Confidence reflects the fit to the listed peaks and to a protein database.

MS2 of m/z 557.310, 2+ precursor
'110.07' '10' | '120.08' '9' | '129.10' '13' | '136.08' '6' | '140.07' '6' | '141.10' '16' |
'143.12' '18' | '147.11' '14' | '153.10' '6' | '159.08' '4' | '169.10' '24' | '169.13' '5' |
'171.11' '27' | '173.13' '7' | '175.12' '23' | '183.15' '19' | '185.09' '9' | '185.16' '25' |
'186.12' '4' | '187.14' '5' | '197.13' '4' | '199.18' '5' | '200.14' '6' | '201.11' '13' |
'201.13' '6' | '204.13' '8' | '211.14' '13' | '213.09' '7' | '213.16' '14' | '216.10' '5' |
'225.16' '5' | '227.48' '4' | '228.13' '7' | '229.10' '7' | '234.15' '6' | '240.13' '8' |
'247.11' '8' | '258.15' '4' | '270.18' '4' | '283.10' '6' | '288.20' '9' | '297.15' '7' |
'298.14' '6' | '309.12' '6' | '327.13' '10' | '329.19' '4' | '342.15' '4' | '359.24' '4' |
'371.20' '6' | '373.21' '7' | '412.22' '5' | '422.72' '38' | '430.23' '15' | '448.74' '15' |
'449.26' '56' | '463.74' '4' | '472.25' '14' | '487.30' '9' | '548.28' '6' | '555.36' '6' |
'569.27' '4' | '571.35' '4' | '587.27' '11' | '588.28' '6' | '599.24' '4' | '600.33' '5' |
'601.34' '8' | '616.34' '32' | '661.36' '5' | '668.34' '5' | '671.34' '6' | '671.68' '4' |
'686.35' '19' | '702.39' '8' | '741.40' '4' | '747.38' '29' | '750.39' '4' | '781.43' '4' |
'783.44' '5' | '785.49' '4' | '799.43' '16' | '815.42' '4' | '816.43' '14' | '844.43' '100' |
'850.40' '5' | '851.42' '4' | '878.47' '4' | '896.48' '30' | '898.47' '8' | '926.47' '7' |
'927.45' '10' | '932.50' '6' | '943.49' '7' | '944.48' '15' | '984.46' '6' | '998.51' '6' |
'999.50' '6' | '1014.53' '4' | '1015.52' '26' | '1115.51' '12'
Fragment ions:
| m/z | ion |
|---|---|
| 175.12 | y1 |
| 288.20 | y2 |
| 359.24 | y3 |
| 487.30 | y4 |
| 616.34 | y5 |
| 747.38 | y6 |
| 844.43 | y7 |
| 422.72 | y7 2+ |
| 943.49 | y8 |
| 472.25 | y8 2+ |
| 171.11 | b2 |
| 270.18 | b3 |
| 926.47 | y8-NH3 |
| 463.74 | y8-NH3 2+ |
| 153.10 | b2-H2O |
| 143.12 | a2 |
Best candidate: GLVPMEQAIR
Confidence: 99%
Could also be: none
Modifications: none; Formula: C48H84N14O14S; Theoretical neutral mass: 1112.6012 Da; Bond coverage: 8 of 9; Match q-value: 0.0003; Protein match: Epiplakin 1 (EPPK1, A0A3Q1LMV9); Position in protein: 1029-1038; Taxon: Bos taurus; Residues whose order the peaks leave open: G1-L2
Further peaks fit a co-eluting peptide: ETNLDSLPLVDTHSK (3+), giving y1 147.11, y2 234.15, y3 371.20, y5 587.27, y6 686.35, y7 799.43, y8 896.48

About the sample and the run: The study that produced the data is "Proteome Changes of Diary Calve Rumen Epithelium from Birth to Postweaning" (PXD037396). The specimen is from Bos taurus. Experimental condition: strain: Holstein; material: rumen epithelium. The digest was prepared with trypsin. The instrument in this experiment was Q Exactive HF; ions were fragmented by HCD.